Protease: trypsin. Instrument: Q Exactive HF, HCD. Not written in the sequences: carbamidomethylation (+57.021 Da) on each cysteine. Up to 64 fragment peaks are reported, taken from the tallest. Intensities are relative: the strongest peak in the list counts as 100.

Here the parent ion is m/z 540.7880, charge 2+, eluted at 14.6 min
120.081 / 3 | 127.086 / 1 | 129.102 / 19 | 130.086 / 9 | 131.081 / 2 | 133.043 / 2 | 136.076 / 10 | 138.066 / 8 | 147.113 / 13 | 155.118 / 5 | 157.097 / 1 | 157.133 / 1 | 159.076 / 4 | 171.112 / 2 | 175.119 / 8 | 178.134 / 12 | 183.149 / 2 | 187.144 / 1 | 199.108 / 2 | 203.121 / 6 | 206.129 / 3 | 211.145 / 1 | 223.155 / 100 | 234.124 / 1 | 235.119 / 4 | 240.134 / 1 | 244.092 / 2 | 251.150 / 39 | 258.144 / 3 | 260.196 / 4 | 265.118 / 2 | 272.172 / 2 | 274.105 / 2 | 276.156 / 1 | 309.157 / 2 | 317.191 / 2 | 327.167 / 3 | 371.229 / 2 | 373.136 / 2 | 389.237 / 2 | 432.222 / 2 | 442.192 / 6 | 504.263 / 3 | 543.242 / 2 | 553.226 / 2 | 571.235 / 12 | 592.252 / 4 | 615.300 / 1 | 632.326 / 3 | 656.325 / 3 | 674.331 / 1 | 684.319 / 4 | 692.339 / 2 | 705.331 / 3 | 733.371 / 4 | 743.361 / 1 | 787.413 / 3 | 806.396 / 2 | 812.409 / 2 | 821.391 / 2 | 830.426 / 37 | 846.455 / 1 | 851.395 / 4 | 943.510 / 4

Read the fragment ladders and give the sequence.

The neutral mass is 1079.561 Da for the 2+ precursor at m/z 540.7880.

From a start of water plus a proton (19.018), the y ions read from the C-terminal end:
y1 147.113: +128.095 = K
y2 260.196: +113.083 = L/I
y3 389.237: +129.041 = E
y4 504.263: +115.026 = D
y5 632.326: +128.063 = Q
y6 733.371: +101.045 = T
y7 830.426: +97.055 = P
y8 943.510: +113.084 = L/I
Remainder from the last y ion to MH+: 137.06 = H

b series, N-terminal residue first, counted from a proton (1.007):
b2 251.150: +250.143 = a gap that fits H + L/I (order open)
b ion 692.339: +441.189 = a stretch of undetermined residues
Remaining mass between the last b ion and MH+ - H2O: 370.22 = a stretch of undetermined residues

The peptide matched here is HIPTQDEIK; its mass is calculated as 1079.561 Da. These steps cannot tell L from I.

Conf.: firm
Fragment annotation: 129.102 -> y1-H2O; 130.086 -> y1-NH3; 147.113 -> y1; 171.112 -> int(PT-CO); 183.149 -> int(IP-CO); 199.108 -> int(PT); 211.145 -> int(IP); 223.155 -> a2; 244.092 -> int(QD); 251.150 -> b2; 260.196 -> y2; 309.157 -> int(PTQ-H2O); 327.167 -> int(PTQ); 371.229 -> y3-H2O; 373.136 -> int(QDE); 389.237 -> y3; 442.192 -> int(PTQD); 504.263 -> y4; 571.235 -> int(PTQDE); 615.300 -> y5-NH3; 632.326 -> y5; 674.331 -> b6-H2O; 684.319 -> int(PTQDEI); 692.339 -> b6; 733.371 -> y6; 812.409 -> y7-H2O; 830.426 -> y7; 943.510 -> y8